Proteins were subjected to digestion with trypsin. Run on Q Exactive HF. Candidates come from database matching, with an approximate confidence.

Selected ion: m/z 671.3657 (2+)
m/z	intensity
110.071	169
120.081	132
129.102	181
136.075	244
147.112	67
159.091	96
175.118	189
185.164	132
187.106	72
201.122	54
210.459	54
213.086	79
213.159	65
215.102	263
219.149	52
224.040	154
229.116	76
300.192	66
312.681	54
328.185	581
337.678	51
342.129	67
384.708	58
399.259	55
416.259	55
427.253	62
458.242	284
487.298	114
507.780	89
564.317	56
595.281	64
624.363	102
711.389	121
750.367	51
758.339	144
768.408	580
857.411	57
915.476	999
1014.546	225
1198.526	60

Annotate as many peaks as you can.
175.118 (y1 +R) | 416.259 (y3 +QL) | 487.298 (y4 +A) | 711.389 (y6 +SH) | 768.408 (y7 +G) | 384.708 (y7²⁺) | 915.476 (y8 +F) | 458.242 (y8²⁺) | 1014.546 (y9 +V) | 507.780 (y9²⁺) | 564.317 (y10²⁺ +L) | 215.102 (b2 +VD) | 328.185 (b3 +L) | 427.253 (b4 +V) | 187.106 (a2) | 300.192 (a3) | 399.259 (a4) | 185.164 (internal LV-CO) | 201.122 (internal DL-CO) | 213.159 (internal LV) | 229.116 (internal DL) | 110.071 (H immonium) | 120.081 (F immonium)

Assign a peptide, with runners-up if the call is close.
VDLVFGSHAQLR
Est. probability: 99%
Lower-ranked matches: none close

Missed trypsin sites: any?
No.

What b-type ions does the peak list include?
b2, b3 and b4.

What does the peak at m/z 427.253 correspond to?
The peak at m/z 427.253 belongs to b4, i.e. the first 4 residues (VDLV), charge 1+.

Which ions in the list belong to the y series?
y1, y3, y4, y6, y7, y8, y9 and y10.